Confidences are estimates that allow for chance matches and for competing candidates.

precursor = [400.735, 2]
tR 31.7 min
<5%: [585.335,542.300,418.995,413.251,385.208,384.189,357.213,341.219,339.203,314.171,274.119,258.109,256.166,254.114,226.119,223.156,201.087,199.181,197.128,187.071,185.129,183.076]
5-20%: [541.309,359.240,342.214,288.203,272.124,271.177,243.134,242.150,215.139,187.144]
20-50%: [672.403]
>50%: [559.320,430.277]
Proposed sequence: GAIEAAIR 99%
Elemental formula: C34H61N11O11
Calculated mass: 799.4552 Da
Bonds covered: 5 of 7
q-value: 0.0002
Measured neutral mass: 799.455 Da
Order taken from the database: G1-A2, I7-R8
What each peak is: 288.203 -> y2, 359.240 -> y3, 430.277 -> y4, 559.320 -> y5, 672.403 -> y6, 242.150 -> b3, 271.177 -> y2-NH3, 342.214 -> y3-NH3, 413.251 -> y4-NH3, 541.309 -> y5-H2O, 183.076 -> EA-H2O internal, 185.129 -> AI internal, 201.087 -> EA internal, 215.139 -> IE-CO internal, 243.134 -> IE internal, 254.114 -> EAA-H2O internal, 256.166 -> AAI internal, 272.124 -> EAA internal, 314.171 -> AIE internal, 385.208 -> AIEA internal

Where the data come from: Sample: Chlorobaculum tepidum TLS. Recorded for this sample: material: extracellular sulfur globules; time: 40 hours post incubation. Protease: trypsin. Acquired with HCD fragmentation.